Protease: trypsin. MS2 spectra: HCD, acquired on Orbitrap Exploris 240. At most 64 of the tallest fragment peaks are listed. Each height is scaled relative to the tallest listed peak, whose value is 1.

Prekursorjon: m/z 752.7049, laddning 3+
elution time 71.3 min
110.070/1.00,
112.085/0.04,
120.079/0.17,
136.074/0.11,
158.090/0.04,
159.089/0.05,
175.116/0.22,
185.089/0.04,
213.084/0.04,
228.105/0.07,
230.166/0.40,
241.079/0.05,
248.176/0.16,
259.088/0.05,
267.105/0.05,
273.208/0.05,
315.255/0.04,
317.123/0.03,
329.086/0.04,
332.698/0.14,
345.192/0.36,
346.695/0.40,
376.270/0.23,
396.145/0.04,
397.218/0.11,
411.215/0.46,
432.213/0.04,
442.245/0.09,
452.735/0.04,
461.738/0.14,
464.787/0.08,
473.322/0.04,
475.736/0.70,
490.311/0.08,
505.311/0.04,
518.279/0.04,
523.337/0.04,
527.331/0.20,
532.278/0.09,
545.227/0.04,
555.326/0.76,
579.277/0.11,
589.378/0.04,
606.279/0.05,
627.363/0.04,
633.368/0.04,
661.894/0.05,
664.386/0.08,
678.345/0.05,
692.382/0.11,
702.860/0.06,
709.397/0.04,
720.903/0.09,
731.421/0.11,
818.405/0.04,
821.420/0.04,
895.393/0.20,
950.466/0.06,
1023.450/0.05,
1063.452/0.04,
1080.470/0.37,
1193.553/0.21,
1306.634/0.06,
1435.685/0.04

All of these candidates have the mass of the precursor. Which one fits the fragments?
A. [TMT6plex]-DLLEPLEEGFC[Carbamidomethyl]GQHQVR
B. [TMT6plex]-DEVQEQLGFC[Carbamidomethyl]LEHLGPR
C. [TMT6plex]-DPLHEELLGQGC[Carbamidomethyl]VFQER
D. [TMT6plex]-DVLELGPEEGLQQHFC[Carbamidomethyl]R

C, that is, [TMT6plex]-DPLHEELLGQGC[Carbamidomethyl]VFQER. In terms of matched b and y ions, the counts are 2 for A, 3 for B, 20 for C and 2 for D.

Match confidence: very high, 99%
Explained peaks: 110.070 imm H; 555.326 b(3); 475.736 b(6)++; 411.215 b(5)++; 230.166 intact tag; 346.695 b(4)++; 1080.470 y(9); 345.192 b(1); 175.116 y(1); 1193.553 y(10); 527.331 a(3); 895.393 y(7); 120.079 imm F; 579.277 y(4); 692.382 b(4); 532.278 b(7)++; 442.245 b(2); 664.386 a(4); 950.466 b(6); 1306.634 y(11); 606.279 int PLHEE; 1023.450 y(8); 241.079 int EE-H2O; 678.345 y(5); 259.088 int EE; 267.105 int HE; 112.085 imm R-NH3; 396.145 int HEE; 158.090 y(1)-NH3; 821.420 b(5); 1435.685 y(12); 432.213 y(3); 1063.452 y(9)-NH3; 317.123 int GC[Carbamidomethyl]V